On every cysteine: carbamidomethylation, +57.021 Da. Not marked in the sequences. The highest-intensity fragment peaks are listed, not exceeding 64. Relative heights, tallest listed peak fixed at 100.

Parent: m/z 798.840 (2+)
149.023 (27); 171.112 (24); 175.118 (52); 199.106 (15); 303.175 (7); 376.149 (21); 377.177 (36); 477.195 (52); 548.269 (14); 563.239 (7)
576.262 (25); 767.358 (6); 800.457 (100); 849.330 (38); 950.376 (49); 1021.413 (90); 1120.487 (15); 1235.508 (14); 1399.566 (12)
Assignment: TPYDVATGNDADSDR
Estimated confidence: 99%
Calculated mass: 1595.6700 Da
Share of listed intensity explained: 75%
Cleavages seen: 9 of 14
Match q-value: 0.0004
Residues whose order the peaks leave open: T1-P2, G8-D10, A11-D12, S13-D14
Explained peaks: y1 at 175.118, y3 at 377.177, y5 at 563.239, y8 at 849.330, y9 at 950.376, y10 at 1021.413, y11 at 1120.487, y12 at 1235.508, b2 at 199.106, b4 at 477.195, b5 at 576.262, a2 at 171.112, a5 at 548.269, internal PYD at 376.149

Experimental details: Ancient dental calculus from individuals of the western Eurasian steppe, from the Eneolithic to the Late Bronze Age, was analysed by shotgun palaeoproteomics. The aim was to detect dietary milk proteins and their animal source, and to test whether dairying began at the start of the Early Bronze Age. Each run is one individual's calculus extract. For digestion, trypsin was used. Instrument used: Q Exactive HF.